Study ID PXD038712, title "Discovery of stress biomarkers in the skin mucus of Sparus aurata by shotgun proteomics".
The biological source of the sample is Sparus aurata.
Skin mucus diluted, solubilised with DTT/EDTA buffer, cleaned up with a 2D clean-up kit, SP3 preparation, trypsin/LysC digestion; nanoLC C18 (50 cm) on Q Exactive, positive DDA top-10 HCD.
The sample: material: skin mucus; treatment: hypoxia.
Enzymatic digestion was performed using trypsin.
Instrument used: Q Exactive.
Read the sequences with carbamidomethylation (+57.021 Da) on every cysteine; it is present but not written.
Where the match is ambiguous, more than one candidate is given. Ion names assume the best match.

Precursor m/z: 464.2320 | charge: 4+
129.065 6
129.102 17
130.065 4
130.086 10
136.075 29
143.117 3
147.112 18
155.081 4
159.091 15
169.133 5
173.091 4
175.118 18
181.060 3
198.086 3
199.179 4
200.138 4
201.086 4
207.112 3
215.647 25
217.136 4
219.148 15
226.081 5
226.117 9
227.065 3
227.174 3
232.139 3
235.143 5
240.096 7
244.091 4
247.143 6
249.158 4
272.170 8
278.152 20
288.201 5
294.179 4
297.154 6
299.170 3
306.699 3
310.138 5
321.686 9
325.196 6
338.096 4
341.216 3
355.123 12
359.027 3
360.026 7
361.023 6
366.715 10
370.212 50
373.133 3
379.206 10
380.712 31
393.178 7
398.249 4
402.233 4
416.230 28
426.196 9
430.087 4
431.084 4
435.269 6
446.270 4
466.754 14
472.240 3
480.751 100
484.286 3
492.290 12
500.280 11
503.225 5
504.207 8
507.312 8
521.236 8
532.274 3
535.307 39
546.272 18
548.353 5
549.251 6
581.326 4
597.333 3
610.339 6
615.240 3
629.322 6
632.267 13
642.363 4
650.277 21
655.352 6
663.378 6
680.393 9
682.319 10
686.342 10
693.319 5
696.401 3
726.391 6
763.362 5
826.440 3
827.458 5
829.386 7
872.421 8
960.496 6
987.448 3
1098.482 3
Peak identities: 147.112 (y1), 278.152 (y2), 393.178 (y3), 521.236 (y4), 650.277 (y5), 763.362 (y6), 398.249 (b3), 535.307 (b4), 380.712 (b6^2), 416.230 (b7^2), 960.496 (b8), 480.751 (b8^2), 546.272 (b9^2), 129.102 (y1-H2O), 130.086 (y1-NH3), 503.225 (y4-H2O), 504.207 (y4-NH3), 632.267 (y5-H2O), 472.240 (b8-NH3^2), 507.312 (a4), 297.154 (int(PQA)), 355.123 (int(EQD-H2O)), 373.133 (int(EQD)), 379.206 (int(LQH)), 426.196 (int(PQAE))
Likeliest peptide: RLQHPQAEMIEQDMK
Conf.: almost certain, 99%
Next best: none
Mods: none
Chemical formula: C77H128N24O25S2
Share of listed intensity explained: 44%
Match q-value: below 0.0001
Source protein: Periplakin (PPL, A0A671V0I1)
Taxon: Sparus aurata
Stretches of unproven order: R1-Q3, P5-Q6